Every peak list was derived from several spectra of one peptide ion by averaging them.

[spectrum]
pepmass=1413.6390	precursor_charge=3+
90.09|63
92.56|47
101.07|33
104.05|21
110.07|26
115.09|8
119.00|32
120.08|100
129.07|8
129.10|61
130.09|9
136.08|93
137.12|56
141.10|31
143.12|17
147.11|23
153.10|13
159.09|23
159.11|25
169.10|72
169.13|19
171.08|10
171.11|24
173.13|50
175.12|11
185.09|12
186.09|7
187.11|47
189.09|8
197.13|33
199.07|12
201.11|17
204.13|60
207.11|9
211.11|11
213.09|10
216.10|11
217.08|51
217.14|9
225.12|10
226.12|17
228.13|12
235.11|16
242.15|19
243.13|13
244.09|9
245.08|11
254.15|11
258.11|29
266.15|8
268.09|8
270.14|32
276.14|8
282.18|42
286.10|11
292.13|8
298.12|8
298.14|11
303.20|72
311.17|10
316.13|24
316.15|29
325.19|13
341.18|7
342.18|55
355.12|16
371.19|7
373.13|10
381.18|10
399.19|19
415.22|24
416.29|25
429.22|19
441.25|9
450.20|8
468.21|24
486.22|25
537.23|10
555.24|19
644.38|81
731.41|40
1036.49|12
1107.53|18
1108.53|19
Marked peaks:
101.07,Imm-Q
104.05,Imm-M
120.08,Imm-F
129.10,y1-H2O
130.09,y1-NH3
136.08,Imm-Y
147.11,y1
159.11,a2
169.10,b2-H2O
187.11,b2
204.13,y2
282.18,b3-H2O
298.12,SPM-H2O internal
298.14,SID-H2O internal
303.20,y3
316.13,SPM internal
316.15,SID internal
342.18,PMI internal
415.22,b4
416.29,y4
429.22,SPMI internal
441.25,PMIV internal
644.38,y6
731.41,y7
1036.49,y10
1107.53,y11
1108.53,y11 13C
Likeliest peptide: VSIDTSSLQYENDDLMRPDFNNDDYAIACCVSPMIVGK [0.90]
Theoretical neutral mass: 4237.8952 Da; From protein: Formate acetyltransferase 1 (pflB, P09373)

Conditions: Taxon: Escherichia coli. Fragmented by HCD.